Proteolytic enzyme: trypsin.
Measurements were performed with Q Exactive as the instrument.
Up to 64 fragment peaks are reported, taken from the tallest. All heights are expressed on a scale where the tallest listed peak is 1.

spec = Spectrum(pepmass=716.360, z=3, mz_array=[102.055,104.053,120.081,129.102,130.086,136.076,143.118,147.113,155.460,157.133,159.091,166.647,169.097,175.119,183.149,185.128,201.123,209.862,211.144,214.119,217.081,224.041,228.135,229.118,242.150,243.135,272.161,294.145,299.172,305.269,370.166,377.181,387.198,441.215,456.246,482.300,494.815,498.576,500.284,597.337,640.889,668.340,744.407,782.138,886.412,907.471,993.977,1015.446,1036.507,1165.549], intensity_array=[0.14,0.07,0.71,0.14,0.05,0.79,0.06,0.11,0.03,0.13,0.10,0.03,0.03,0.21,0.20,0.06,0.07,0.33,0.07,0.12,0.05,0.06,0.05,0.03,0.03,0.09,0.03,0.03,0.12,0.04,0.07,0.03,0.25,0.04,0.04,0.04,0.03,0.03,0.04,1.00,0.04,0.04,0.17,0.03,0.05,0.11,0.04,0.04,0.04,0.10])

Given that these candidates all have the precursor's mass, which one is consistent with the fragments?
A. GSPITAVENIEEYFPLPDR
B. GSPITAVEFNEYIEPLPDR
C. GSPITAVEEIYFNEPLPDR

Answer: A (GSPITAVENIEEYFPLPDR). The matched b and y ions number 10 for A, 6 for B and 6 for C.

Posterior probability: 99%
Ions assigned: immonium E 102.055 | immonium F 120.081 | immonium Y 136.076 | y1 175.119 | PI-28 internal 183.149 | VE-28 internal 201.123 | PI internal 211.144 | a3 214.119 | NI internal 228.135 | VE internal 229.118 | IE internal 243.135 | TAV internal 272.161 | y5^2 299.172 | y3 387.198 | b5 456.246 | PITAV internal 482.300 | y4 500.284 | y5 597.337 | y17^3 668.340 | y6 744.407 | y7 907.471 | y8 1036.507 | y9 1165.549